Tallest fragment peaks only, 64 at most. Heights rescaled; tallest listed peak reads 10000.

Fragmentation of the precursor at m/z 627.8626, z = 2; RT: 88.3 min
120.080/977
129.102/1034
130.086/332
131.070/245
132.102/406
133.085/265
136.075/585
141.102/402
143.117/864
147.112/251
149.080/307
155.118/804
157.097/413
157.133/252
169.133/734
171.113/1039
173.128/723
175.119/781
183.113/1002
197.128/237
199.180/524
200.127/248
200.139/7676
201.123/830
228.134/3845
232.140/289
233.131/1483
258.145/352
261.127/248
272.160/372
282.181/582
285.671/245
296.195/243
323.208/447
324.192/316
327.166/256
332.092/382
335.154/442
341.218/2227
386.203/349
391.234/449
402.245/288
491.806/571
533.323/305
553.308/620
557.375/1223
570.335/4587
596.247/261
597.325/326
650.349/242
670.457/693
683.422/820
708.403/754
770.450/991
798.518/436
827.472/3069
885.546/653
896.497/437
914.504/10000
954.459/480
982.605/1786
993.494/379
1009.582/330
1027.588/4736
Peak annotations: 143.117: int. GL-CO, 171.113: int. GL, 173.128: int. LS-CO, 175.119: y1, 183.113: int. LS-H2O, 200.139: a2, 201.123: int. LS, 228.134: b2, 232.140: y2, 258.145: int. LSG, 282.181: int. LPA, 285.671: y6²⁺, 323.208: b3-H2O, 324.192: b3-NH3, 341.218: b3, 402.245: y4, 553.308: y6-NH3, 570.335: y6, 683.422: y7, 770.450: y8, 827.472: y9, 896.497: y10-H2O, 914.504: y10, 1009.582: y11-H2O, 1027.588: y11
Match: NLLSGSLPAGLGR
ID confidence: 0.99
Could also be: n/a
Modified residues: none
Chemical formula: C54H95N17O17
Monoisotopic mass: 1253.7092 Da
Error: +1.2 ppm
Explained intensity: 70%
Cleavages seen: 9 of 12
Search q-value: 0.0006
Neutral mass: 1253.711 Da

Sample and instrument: The sample was taken from Marchantia polymorpha. Protease used: trypsin. Fragmentation by HCD; spectra measured on Orbitrap Exploris 480.